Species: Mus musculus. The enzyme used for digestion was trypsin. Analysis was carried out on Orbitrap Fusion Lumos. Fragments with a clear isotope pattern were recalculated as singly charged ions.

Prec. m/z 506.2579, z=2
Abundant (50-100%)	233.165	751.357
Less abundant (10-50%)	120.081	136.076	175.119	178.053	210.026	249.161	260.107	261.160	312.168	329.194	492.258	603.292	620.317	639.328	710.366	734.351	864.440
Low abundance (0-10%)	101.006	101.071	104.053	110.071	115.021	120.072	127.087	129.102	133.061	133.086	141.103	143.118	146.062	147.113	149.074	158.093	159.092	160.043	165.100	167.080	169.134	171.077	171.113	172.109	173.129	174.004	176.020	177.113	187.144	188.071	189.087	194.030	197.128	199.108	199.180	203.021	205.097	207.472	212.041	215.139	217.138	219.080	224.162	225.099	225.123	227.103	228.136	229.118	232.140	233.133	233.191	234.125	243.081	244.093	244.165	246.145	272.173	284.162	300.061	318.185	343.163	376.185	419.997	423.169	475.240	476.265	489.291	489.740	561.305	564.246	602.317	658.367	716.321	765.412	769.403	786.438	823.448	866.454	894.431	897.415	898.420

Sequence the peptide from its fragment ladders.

Since the precursor at m/z 506.2579 has charge 2+, its neutral mass is 1010.501 Da.

For the y series, read from the C-terminus and start from water plus a proton (19.018):
y1 175.119: +156.101 = R
y2 232.140: +57.021 = G
y3 329.194: +97.054 = P
y4 492.258: +163.064 = Y
y5 620.317: +128.059 = Q
y6 751.357: +131.040 = M
y7 864.440: +113.083 = L/I
Last y -> MH+ (whole peptide): 147.07 = F

The match is the peptide FLMQYPGR. Its calculated mass is 1010.501 Da. The ladders do not distinguish L from I.

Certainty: confident, 99%
Fragment annotation: 101.07 -> imm(Q), 104.05 -> imm(M), 120.08 -> imm(F), 136.08 -> imm(Y), 158.09 -> y1-NH3, 175.12 -> y1, 232.14 -> y2, 233.17 -> a2, 260.11 -> int(MQ), 261.16 -> b2, 312.17 -> y3-NH3, 329.19 -> y3, 376.19 -> y6^2+, 423.17 -> int(MQY), 492.26 -> y4, 603.29 -> y5-NH3, 620.32 -> y5, 751.36 -> y6, 864.44 -> y7